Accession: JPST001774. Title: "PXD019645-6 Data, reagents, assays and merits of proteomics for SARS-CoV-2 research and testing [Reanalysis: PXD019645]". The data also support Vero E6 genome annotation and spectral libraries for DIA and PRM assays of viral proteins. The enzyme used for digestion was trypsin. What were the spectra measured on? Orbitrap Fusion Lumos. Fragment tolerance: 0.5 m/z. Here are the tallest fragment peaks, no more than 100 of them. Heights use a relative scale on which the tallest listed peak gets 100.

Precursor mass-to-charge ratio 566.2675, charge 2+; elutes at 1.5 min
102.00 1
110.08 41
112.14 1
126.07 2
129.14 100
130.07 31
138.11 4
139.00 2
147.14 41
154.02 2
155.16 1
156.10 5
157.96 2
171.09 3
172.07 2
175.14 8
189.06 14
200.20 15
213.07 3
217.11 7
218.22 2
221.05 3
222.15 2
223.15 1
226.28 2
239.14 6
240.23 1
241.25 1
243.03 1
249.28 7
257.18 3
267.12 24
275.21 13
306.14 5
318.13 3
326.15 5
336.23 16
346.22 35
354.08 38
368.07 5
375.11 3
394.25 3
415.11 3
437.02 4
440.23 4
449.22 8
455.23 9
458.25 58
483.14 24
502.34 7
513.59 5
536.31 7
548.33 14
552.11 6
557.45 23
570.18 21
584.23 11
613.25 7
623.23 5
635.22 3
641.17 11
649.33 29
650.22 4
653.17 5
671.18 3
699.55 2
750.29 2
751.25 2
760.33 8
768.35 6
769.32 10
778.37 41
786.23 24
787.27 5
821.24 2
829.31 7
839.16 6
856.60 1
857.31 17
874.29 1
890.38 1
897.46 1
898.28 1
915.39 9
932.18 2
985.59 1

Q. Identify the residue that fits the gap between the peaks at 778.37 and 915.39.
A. The spacing of 137.02 matches histidine (H), whose residue mass is 137.06.

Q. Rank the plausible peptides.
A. SEHETSDAKK [0.99]

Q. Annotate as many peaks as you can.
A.
129.14: y1-H2O
458.25: y8^2
778.37: y7
110.08: immonium H
147.14: y1
354.08: b3
346.22: y3
649.33: y6
483.14: b4
786.23: b7
557.45: p-H2O^2
857.31: b8
336.23: b6^2 or b3-H2O
189.06: a2
548.33: y5
275.21: y2
584.23: b5
915.39: y8
455.23: a4
449.22: y8-H2O^2
760.33: y7-H2O
829.31: a8
217.11: b2
768.35: b7-H2O
653.17: b6-H2O
787.27: b7 M+1
326.15: a3
650.22: y6 M+1
257.18: y2-H2O
671.18: b6

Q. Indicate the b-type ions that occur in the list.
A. b2, b3, b4, b5, b6, b7 and b8.

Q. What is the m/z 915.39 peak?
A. m/z 915.39 is due to y8, that is, the last 8 residues (HETSDAKK), charge 1+.